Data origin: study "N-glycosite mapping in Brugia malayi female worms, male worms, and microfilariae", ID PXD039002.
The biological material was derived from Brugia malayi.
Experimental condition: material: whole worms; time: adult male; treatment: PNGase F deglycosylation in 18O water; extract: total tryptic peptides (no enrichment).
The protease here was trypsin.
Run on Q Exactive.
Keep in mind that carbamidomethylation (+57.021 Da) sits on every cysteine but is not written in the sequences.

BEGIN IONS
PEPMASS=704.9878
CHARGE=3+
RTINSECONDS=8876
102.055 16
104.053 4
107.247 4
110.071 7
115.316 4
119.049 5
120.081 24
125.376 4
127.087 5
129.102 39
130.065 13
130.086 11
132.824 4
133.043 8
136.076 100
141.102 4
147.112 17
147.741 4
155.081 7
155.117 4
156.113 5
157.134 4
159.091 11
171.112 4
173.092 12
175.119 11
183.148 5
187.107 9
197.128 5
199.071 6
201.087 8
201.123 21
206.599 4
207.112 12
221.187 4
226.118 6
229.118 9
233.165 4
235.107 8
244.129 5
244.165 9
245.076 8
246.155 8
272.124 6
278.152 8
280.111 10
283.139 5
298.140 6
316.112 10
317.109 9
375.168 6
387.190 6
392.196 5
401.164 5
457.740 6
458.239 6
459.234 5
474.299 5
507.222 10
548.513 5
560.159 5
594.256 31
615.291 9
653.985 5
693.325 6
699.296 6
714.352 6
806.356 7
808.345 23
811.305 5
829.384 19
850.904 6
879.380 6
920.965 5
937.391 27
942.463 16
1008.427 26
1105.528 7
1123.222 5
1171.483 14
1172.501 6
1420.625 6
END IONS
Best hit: GDKWAGVDIYAEDVSDNMK, probability 99%
Mods: none
Monoisotopic mass: 2111.9470 Da
Bond coverage: 13 of 18
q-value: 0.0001
Precursor neutral mass: 2111.942 Da
Residues the ladder does not order: G1-G6
What each peak is: 102.055 is E immonium, 104.053 is M immonium, 129.102 is y1-H2O, 130.086 is y1-NH3, 136.076 is Y immonium, 147.112 is y1, 159.091 is W immonium, 173.092 is int. AE-CO, 187.107 is int. VS, 201.087 is int. AE, 201.123 is int. DI-CO, 207.112 is int. YA-CO, 229.118 is int. DI, 235.107 is int. YA, 244.129 is int. DK, 245.076 is int. ED, 272.124 is int. GVD, 278.152 is y2, 283.139 is b3-H2O, 316.112 is int. AED, 317.109 is int. SDN, 375.168 is y3-NH3, 392.196 is y3, 507.222 is y4, 594.256 is y5, 615.291 is b6, 693.325 is y6, 714.352 is b7, 808.345 is y7, 829.384 is b8, 937.391 is y8, 942.463 is b9, 1008.427 is y9, 1105.528 is b10, 1171.483 is y10, 1420.625 is b13